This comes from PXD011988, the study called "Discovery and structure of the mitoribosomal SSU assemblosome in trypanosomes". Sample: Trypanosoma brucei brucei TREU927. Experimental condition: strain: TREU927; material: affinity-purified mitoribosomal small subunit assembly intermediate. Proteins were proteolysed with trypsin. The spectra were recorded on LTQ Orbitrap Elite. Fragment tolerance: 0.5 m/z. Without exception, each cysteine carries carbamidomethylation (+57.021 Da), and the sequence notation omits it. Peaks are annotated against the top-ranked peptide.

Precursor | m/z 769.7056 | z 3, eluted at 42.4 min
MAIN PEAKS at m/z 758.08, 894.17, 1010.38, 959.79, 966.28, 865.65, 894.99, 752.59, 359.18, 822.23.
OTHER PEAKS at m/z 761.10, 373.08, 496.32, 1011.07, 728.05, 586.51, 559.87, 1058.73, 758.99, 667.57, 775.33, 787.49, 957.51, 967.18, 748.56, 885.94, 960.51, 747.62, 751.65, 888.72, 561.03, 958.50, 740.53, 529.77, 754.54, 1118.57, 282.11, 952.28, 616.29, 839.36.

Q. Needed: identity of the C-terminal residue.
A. R = arginine.

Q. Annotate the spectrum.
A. y3 +PSR = 359.18; y4 +H = 496.32; y6 +QY = 787.49; y8 +GI = 957.51; y9 +T = 1058.73; y9++ = 529.77; y10++ +I = 586.51; y13++ +PFV = 758.08; y14++ +Q = 822.23; y15++ +S = 865.65; y16++ +G = 894.17; y17++ +M = 959.79; y18++ +T = 1010.38; b14++ = 761.10; b3-NH3 = 373.08; b7-H2O = 775.33; b10-H2O = 1118.57; b10-H2O++ = 559.87; b11-H2O++ = 616.29; b17-H2O++ = 966.28; y8 isotope = 958.50

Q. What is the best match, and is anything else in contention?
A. QCTMGSQPFVITGIQYHPSR, almost certain, 99%

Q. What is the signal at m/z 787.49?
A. m/z 787.49 is identified as y6, representing the last 6 residues (QYHPSR), charge 1+.

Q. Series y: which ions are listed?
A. y3, y4, y6, y8, y9, y10, y13, y14, y15, y16, y17 and y18.

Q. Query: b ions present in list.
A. b14.